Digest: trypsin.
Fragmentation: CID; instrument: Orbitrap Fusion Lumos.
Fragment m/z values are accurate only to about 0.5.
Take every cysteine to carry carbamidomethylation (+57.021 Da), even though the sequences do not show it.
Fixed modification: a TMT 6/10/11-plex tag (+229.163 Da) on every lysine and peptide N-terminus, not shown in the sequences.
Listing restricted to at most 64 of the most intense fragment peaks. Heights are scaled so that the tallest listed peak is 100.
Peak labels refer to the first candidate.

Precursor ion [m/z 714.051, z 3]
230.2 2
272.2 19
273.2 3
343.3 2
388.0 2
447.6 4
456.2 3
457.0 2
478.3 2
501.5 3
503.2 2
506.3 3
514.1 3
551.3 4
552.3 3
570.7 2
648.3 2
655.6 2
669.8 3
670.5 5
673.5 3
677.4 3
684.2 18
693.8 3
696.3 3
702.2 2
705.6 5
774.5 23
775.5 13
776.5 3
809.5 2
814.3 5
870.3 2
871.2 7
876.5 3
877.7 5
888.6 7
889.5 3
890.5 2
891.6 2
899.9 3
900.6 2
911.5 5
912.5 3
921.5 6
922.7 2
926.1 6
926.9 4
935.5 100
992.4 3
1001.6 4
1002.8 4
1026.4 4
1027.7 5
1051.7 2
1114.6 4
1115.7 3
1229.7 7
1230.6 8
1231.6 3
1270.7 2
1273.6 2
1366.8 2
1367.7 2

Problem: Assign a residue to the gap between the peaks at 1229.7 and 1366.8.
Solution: With a residue mass of 137.1, histidine (H) matches the gap of 137.1.

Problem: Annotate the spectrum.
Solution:
272.2: y2 +PR
677.4: y5 +YLE
774.5: y6 +P
911.5: y7 +H
456.2: y7++
1026.4: y8 +D
343.3: b1 +I
673.5: b4 +WGS
888.6: b6 +SQ
1001.6: b7 +L
1114.6: b8 +I
1229.7: b9 +D
1366.8: b10 +H
684.2: b10++
775.5: y6 iso1
889.5: b6 iso1
912.5: y7 iso1
1115.7: b8 iso1

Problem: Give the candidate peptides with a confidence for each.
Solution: IWGSSQLIDHPYLEPR (almost certain, 99%)